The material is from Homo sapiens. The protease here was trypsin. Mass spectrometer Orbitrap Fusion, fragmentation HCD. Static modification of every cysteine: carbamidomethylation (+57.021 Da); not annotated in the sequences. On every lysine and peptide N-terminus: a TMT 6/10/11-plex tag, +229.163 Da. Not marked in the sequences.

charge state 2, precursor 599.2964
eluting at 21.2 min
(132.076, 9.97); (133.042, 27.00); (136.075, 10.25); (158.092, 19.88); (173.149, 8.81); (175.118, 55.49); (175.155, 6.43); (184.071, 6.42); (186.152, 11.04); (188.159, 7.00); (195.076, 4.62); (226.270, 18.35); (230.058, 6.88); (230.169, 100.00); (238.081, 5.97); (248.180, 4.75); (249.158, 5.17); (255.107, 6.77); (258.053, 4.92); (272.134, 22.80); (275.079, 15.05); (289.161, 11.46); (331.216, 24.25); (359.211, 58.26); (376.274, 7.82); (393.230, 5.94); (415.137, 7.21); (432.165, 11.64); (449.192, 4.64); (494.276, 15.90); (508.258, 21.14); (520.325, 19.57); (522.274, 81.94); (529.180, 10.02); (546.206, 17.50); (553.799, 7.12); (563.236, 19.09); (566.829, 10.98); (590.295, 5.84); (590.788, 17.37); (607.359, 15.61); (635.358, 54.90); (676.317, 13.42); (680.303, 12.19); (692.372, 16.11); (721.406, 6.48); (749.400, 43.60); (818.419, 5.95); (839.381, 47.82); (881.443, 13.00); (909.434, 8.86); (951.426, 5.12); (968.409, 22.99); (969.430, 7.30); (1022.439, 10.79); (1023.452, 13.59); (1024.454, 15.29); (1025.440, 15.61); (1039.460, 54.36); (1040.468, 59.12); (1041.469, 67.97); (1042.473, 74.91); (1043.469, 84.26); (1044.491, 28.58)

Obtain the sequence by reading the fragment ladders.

Neutral mass 1196.578 Da (precursor m/z 599.2964, 2+).

y ions: C-terminus first, starting mass water plus a proton (19.018):
y1 175.118: +156.100 = R
y2 289.161: +114.043 = N
y3 449.192: +160.031 = C(+57.02)
y4 563.236: +114.044 = N
y5 676.317: +113.081 = L/I
y6 839.381: +163.064 = Y
Last y ion to MH+: 358.20 = E with the terminal +229.16

b series, reading in from the N-terminus, initial value a proton (1.007):
b1 359.211: +358.204 = E with the terminal +229.16
b2 522.274: +163.063 = Y
b3 635.358: +113.084 = L/I
b4 749.400: +114.042 = N
b5 909.434: +160.034 = C(+57.02)
Remaining mass between the last b ion and MH+ - H2O: 270.14 = a gap that fits N + R (order open)

Answer: the peptide is EYINCNR, with calculated mass 1196.581 Da. The masses do not tell L from I, so that choice is not read from the ladders.

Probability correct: 99%
Assigned peaks: 133.042 -> imm C(cam); 136.075 -> imm Y; 158.092 -> y1-NH3; 175.118 -> y1; 230.169 -> intact tag; 272.134 -> y2-NH3; 289.161 -> y2; 331.216 -> a1; 359.211 -> b1; 432.165 -> y3-NH3; 449.192 -> y3; 494.276 -> a2; 522.274 -> b2; 546.206 -> y4-NH3; 563.236 -> y4; 590.295 -> parent-H2O++; 590.788 -> parent-NH3++; 607.359 -> a3; 635.358 -> b3; 676.317 -> y5; 721.406 -> a4; 749.400 -> b4; 839.381 -> y6; 909.434 -> b5